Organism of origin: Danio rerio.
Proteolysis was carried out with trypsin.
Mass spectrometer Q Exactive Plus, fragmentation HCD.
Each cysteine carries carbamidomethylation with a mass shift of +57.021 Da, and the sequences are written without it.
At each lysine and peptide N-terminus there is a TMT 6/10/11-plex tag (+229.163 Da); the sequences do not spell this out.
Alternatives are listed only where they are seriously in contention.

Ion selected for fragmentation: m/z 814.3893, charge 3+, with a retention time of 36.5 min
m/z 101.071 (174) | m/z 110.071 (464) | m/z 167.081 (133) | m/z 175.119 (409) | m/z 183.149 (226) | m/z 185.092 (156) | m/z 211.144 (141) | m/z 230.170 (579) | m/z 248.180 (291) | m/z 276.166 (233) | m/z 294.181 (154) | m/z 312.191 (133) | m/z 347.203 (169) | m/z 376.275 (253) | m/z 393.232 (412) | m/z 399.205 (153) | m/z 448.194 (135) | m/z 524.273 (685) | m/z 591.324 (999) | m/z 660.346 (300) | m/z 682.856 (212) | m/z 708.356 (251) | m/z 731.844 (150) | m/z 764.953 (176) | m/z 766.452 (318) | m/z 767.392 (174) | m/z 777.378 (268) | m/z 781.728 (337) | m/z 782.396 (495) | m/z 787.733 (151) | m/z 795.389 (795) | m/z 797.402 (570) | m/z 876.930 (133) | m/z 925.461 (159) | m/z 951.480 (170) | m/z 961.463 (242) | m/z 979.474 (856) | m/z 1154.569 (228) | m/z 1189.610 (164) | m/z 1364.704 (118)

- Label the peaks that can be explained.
  101.071 immonium Q, 110.071 immonium H, 167.081 internal PS-H2O, 175.119 y1, 183.149 internal PL-CO, 185.092 internal PS, 211.144 internal PL, 230.170 intact tag, 276.166 y2, 294.181 internal PLT-H2O, 312.191 internal PLT, 347.203 y3, 393.232 b1, 399.205 y7-H3PO4 2+, 448.194 y7 2+, 524.273 b2, 591.324 y5, 660.346 y6-H3PO4, 682.856 y12-H3PO4 2+, 708.356 b4, 731.844 y12 2+, 767.392 a5, 777.378 b5-H2O, 781.728 prec-H3PO4 3+, 795.389 b5, 797.402 y7-H3PO4, 876.930 b14-H3PO4 2+, 925.461 y8-H3PO4, 951.480 a7, 961.463 b7-H2O, 979.474 b7, 1154.569 y10-H3PO4, 1189.610 b9, 1364.704 y12-H3PO4

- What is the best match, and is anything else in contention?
  YMPSSPSPLTQQHS(ph)PFATR
Match confidence: 99%

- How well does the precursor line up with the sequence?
  The computed m/z is 814.3889; the error is therefore +0.5 ppm.